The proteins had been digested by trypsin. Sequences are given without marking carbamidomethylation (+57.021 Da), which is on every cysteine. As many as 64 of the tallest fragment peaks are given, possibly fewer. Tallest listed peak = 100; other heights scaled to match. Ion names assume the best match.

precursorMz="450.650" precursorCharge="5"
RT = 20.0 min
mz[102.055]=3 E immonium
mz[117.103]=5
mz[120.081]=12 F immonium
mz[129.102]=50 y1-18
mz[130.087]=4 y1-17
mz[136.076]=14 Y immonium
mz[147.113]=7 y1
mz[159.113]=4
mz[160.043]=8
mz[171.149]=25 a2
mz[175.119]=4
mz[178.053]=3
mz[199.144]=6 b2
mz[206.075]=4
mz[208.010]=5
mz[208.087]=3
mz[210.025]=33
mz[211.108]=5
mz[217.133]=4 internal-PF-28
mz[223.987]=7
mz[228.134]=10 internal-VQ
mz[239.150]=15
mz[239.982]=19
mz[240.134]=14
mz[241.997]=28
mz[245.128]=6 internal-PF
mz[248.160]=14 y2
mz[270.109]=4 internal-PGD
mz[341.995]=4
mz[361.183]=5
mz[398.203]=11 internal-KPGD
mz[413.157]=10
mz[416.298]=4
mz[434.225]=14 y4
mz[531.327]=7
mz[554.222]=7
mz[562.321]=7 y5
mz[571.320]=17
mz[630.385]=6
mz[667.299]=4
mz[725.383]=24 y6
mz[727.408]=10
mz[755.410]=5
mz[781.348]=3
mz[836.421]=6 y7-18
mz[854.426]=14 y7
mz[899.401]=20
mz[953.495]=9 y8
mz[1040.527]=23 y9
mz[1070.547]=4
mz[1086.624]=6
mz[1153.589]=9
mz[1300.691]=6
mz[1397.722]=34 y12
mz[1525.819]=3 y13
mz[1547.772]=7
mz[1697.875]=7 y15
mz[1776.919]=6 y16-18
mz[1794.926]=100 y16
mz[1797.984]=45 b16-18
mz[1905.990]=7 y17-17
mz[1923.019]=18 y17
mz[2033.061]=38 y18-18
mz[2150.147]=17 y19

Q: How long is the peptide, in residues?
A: Length: 20 residues.

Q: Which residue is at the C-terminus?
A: Residue: lysine (K).

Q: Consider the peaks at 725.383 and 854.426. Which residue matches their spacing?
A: The interval measures 129.043 and matches glutamate (E), residue mass 129.043.

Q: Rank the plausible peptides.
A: VVQKPGDKPFISVEYKGETK (99%)